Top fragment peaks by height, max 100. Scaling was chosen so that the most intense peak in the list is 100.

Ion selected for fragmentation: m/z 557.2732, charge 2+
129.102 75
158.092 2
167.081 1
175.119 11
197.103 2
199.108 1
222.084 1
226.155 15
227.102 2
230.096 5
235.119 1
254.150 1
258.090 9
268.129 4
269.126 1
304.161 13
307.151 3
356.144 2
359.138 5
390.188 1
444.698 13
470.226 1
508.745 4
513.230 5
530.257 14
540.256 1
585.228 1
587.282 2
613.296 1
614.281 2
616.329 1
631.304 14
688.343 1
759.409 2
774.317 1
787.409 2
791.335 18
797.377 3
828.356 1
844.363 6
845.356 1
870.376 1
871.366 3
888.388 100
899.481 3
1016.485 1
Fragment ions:
y(1) +R	175.12
y(2) +E	304.16
y(4) +PE	530.26
y(5) +T	631.30
y(6) +C(cam)	791.34
y(7) +P	888.39
y(7)^2	444.70
y(8) +K	1016.49
y(8)^2	508.75
b(2) +PK	226.16
y(1)-17	158.09
y(4)-17	513.23
y(5)-18	613.30
y(5)-17	614.28
y(5)-18^2	307.15
y(7)-18	870.38
y(7)-17	871.37
internal TP	199.11
internal PE	227.10
internal PC(cam)-28	230.10
internal PC(cam)	258.09
internal PEE	356.14
internal PC(cam)T	359.14
Proposed peptides:
#1 PKPC(cam)TPEER | high
Modifications: carbamidomethylation on C4 | Elemental formula: C46H76N14O16S | Mass error: +3.1 ppm | Matched intensity: 68% | Bonds covered: 7 of 8 | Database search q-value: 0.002 | Species: Mus musculus | Termini: one end was not made by the enzyme | Residues the ladder does not order: P6-E7

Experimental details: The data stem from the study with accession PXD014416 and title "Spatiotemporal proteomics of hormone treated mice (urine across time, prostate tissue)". In terms of species, the sample is from Mus musculus. The sample: material: prostate; treatment: untreated; time: 8 weeks. Digestion of the proteins employed trypsin. Tandem mass spectra were obtained on Q Exactive by means of HCD fragmentation.